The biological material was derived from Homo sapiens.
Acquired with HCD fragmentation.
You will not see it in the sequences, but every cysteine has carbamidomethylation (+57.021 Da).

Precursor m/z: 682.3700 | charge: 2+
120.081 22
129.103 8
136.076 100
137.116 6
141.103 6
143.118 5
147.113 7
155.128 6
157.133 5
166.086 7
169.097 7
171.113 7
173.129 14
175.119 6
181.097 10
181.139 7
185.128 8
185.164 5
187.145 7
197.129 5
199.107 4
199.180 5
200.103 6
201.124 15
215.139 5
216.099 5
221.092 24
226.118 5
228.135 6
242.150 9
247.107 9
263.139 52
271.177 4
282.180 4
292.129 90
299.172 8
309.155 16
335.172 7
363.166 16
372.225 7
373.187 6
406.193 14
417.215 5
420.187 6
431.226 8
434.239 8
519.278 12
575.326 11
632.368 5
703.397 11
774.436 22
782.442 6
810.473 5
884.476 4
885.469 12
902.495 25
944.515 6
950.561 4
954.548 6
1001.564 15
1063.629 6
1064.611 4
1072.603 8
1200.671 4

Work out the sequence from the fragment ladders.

For precursor m/z 682.3700 and charge 2+: neutral mass 1362.725 Da.

Starting from water plus a proton (19.018), the y series reads from the C-terminus:
y1 147.113: +128.095 = K
y(n) 406.193: +259.080 = a gap consistent with C(+57.02) + V, or M + Q
y(n) 519.278: +113.085 = L/I
y(n) 632.368: +113.090 = L/I
y(n) 703.397: +71.029 = A
y(n) 774.436: +71.039 = A
y(n) 902.495: +128.059 = Q
y(n) 1001.564: +99.069 = V
y(n) 1072.603: +71.039 = A
y(n) 1200.671: +128.068 = a gap consistent with Q, or A + G
The whole peptide (MH+) lies 163.06 above the last y ion, matching Y

b ladder, starting at 1.007 for a proton, read from the N-terminus:
b2 221.092: +220.085 = a gap consistent with G + Y
b3 292.129: +71.037 = A
b4 363.166: +71.037 = A

b 221.092 plus y 1200.671 differs from the neutral mass plus two protons by 57.02 = G

These steps get as far as YGAAVQAALL(259.080 Da)K, leaving the gaps open. Leu and Ile weigh the same, so both are written L.

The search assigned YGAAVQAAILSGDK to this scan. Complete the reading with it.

The gap of 259.080 is SGD, calculated 259.080.
The peptide's calculated mass is 1362.714 Da.

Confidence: very high
Ion assignments: y1+ +K (147.113), y4+ +SGD (406.193), y5+ +L (519.278), y6+ +I (632.368), y7+ +A (703.397), y8+ +A (774.436), y9+ +Q (902.495), y10+ +V (1001.564), y11+ +A (1072.603), y13+ +GA (1200.671), b2+ +YG (221.092), b3+ +A (292.129), b4+ +A (363.166), y1-H2O+ (129.103), y9-H2O+ (884.476), y9-NH3+ (885.469), a4+ (335.172), int AV-CO (143.118), int AI-CO (157.133), int AV (171.113), int LS-CO (173.129), int AI (185.128), int QA (200.103), int LS (201.124), int VQ (228.135), int AAV (242.150), int AVQ (299.172), imm(Y) (136.076)